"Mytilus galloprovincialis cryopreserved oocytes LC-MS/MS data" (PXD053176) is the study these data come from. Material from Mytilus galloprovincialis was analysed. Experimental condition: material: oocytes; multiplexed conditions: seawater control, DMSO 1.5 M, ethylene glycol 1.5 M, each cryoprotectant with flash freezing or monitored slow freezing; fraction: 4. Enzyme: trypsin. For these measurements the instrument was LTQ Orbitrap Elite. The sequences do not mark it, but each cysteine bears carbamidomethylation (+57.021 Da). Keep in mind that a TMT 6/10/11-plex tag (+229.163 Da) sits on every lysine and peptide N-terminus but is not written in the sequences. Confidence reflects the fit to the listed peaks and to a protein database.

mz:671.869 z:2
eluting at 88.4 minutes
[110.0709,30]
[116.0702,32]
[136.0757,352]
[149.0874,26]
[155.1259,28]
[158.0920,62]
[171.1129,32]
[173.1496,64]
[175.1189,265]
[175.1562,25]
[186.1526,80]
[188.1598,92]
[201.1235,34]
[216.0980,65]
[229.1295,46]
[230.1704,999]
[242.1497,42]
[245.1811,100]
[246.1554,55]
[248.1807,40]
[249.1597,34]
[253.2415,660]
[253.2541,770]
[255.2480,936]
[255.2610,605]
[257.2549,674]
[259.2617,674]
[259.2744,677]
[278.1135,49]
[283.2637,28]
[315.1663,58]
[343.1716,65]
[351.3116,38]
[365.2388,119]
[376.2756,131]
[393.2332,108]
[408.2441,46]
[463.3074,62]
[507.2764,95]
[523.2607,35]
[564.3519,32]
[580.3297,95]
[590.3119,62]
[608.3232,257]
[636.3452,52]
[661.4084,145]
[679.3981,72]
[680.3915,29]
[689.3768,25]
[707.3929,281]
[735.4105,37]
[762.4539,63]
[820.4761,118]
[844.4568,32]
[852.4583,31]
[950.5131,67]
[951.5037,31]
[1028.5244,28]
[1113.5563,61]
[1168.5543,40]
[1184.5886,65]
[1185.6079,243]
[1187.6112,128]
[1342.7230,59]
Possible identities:
1) YNTVIYNAR | 99%
Backbone bonds with an ion: 7 of 8; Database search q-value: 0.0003; Residues the ladder does not order: Y6-N7
Ions assigned: {"175.1189": "y1", "246.1554": "y2", "523.2607": "y4", "636.3452": "y5", "735.4105": "y6", "950.5131": "y8", "393.2332": "b1", "507.2764": "b2", "608.3232": "b3", "707.3929": "b4", "820.4761": "b5", "158.0920": "y1-NH3", "229.1295": "y2-NH3", "343.1716": "y3-NH3", "590.3119": "b3-H2O", "689.3768": "b4-H2O", "365.2388": "a1", "580.3297": "a3", "679.3981": "a4", "1342.7230": "parent", "315.1663": "int(NTV)", "136.0757": "imm(Y)", "230.1704": "tag ion"}